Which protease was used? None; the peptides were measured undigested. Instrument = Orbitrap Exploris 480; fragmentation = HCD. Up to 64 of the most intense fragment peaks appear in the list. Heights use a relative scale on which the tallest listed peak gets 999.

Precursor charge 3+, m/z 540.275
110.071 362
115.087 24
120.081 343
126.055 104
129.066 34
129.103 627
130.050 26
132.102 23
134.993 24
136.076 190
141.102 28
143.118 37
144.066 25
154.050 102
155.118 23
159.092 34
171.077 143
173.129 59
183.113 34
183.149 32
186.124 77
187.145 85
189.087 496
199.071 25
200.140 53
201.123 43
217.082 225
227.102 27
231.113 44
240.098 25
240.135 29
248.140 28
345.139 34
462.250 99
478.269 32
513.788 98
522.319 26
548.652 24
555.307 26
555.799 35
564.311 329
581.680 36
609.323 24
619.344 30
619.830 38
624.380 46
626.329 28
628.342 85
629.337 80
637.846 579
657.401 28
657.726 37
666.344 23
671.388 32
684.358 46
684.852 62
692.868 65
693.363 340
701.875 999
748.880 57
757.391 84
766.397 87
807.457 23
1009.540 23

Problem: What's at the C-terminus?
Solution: That is phenylalanine (F).

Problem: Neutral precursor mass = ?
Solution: Multiplying (m/z − 1.00728) by 3 gives a neutral mass of 1617.803 Da.

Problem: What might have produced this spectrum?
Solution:
* SEQFTAMFRRKAF	99%

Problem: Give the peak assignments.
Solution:
120.081,imm F
183.113,y_3++
189.087,a_2+
199.071,b_2-H2O+
200.140,int. KA
217.082,b_2+
345.139,b_3+
478.269,y_7++
513.788,y_8++
555.307,y_9-H2O++
555.799,y_9-NH3++
564.311,y_9++
629.337,y_10-NH3++
637.846,y_10++
692.868,y_11-H2O++
693.363,y_11-NH3++
701.875,y_11++
757.391,y_12-H2O++
766.397,y_12++
807.457,y_6-NH3+
1009.540,y_8-NH3+

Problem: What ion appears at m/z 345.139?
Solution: m/z 345.139, ion b_3+, the first 3 residues (SEQ), charge 1+.

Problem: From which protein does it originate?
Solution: Tubulin beta-3 chain (TUBB3, Q13509, Homo sapiens), residues 382 to 394; it is shared, with other genes numbering 7.